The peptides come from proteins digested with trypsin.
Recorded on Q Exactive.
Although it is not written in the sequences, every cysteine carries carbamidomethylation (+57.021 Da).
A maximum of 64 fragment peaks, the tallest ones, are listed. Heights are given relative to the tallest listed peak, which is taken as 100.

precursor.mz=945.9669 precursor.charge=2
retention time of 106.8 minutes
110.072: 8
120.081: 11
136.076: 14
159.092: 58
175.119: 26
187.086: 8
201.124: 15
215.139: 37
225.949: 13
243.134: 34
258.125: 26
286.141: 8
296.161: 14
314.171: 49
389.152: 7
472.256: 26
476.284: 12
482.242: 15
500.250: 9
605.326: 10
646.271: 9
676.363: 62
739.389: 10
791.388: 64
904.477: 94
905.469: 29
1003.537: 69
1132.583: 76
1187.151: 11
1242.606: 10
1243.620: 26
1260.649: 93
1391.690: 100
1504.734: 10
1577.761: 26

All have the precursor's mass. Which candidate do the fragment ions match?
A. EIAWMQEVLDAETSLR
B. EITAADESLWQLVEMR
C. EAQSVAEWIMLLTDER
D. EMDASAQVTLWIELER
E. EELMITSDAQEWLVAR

Select A (EIAWMQEVLDAETSLR). Matched b and y ion counts: 14 for A, 2 for B, 1 for C, 1 for D and 1 for E.

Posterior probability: 0.99
Fragment assignments:
- 159.092: Imm-W
- 175.119: y1
- 201.124: int(SL)
- 215.139: a2
- 243.134: b2
- 258.125: int(AW)
- 296.161: b3-H2O
- 314.171: b3
- 389.152: int(MQE)
- 472.256: a4
- 476.284: y4
- 482.242: b4-H2O
- 500.250: b4
- 605.326: y5
- 676.363: y6
- 791.388: y7
- 904.477: y8
- 1003.537: y9
- 1132.583: y10
- 1243.620: y11-NH3
- 1260.649: y11
- 1391.690: y12
- 1577.761: y13